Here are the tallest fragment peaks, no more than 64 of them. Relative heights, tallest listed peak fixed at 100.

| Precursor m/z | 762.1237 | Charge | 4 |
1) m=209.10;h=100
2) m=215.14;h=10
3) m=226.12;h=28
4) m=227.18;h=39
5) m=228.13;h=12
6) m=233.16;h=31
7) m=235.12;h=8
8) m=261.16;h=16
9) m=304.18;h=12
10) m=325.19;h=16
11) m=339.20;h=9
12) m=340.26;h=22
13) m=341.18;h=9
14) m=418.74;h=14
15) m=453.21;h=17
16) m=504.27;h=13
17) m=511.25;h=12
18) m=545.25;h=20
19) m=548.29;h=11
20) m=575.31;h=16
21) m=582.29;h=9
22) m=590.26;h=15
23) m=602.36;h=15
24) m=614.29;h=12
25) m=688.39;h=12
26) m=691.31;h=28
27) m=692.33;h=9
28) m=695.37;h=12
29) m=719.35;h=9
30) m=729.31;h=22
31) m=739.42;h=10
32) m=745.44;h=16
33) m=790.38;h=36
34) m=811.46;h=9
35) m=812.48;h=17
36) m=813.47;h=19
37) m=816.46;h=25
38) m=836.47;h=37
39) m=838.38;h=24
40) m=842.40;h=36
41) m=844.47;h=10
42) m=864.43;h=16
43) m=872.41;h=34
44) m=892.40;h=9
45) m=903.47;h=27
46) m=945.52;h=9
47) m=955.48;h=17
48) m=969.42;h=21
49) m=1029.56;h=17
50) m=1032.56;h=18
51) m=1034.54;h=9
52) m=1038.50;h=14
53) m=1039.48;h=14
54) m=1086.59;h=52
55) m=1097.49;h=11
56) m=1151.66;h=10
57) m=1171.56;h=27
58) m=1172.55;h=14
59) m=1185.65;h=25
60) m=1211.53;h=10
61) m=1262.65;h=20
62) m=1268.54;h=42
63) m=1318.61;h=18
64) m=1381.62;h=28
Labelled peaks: y7 2+ 418.74; y5 602.36; b5 614.29; b6 729.31; y6 739.42; y7 836.47; b7 842.40; y15 2+ 864.43; b8 955.48; b10 1171.56; b11 1318.61
Shortlist: {"DRINDDLISEFPDKFGSC[Carboxymethyl]VPHTTRPK": 0.90}
Monoisotopic mass: 3044.4662 Da; Matched intensity: 18%; Backbone bonds with an ion: 9 of 25; Order not shown by the fragments: D1-D5, S9-E10, P12-V19, T22-K26

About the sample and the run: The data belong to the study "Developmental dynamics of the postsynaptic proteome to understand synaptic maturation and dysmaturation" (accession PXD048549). Organisms in this study: Callithrix jacchus and Mus musculus. Experimental condition: health: normal; time: adult; extract: postsynaptic density fraction. Enzymatic digestion was performed using trypsin. The spectra come from Q Exactive HF-X, and fragmentation was by HCD.